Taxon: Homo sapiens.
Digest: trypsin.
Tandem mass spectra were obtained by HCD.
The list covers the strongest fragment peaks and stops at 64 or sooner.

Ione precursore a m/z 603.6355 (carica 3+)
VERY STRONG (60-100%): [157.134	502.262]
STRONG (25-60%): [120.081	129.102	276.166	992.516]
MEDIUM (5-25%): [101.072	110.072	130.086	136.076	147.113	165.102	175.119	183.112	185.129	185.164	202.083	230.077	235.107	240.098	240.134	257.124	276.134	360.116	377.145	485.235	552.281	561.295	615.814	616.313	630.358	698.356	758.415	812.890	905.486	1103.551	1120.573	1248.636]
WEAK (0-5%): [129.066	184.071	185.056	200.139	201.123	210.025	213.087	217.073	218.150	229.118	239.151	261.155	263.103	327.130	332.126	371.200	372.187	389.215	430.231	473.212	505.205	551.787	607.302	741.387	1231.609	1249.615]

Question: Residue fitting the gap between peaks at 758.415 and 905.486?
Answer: The match is phenylalanine (F): gap 147.071, residue mass 147.068.

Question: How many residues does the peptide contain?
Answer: The peptide has 15 residues.

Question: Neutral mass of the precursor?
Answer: The value is 1807.885 Da, the product of (m/z − 1.00728) and 3.

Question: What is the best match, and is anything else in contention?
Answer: AINDFQQSFQKPETR
Estimated confidence: 0.99

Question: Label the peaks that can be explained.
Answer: 157.134 a(2) | 502.262 y(4) | 992.516 y(8) | 276.166 y(2) | 120.081 imm(F) | 185.129 b(2) | 230.077 int ND | 630.358 y(5) | 1120.573 y(9) | 905.486 y(7) | 377.145 int NDF | 758.415 y(6) | 175.119 y(1) | 276.134 int FQ | 101.072 imm(Q) | 616.313 y(10)-NH3 2+ | 235.107 int SF | 698.356 y(11) 2+ | 202.083 int ND-CO | 615.814 y(10)-H2O 2+ | 1103.551 y(9)-NH3 | 1248.636 y(10) | 552.281 y(9)-NH3 2+ | 257.124 int QQ | 485.235 y(4)-NH3 | 812.890 y(13) 2+ | 741.387 y(6)-NH3 | 1231.609 y(10)-NH3 | 371.200 y(6)-NH3 2+ | 551.787 y(9)-H2O 2+ | 505.205 int NDFQ | 263.103 int DF

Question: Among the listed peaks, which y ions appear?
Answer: y1, y2, y4, y5, y6, y7, y8, y9, y10, y11 and y13.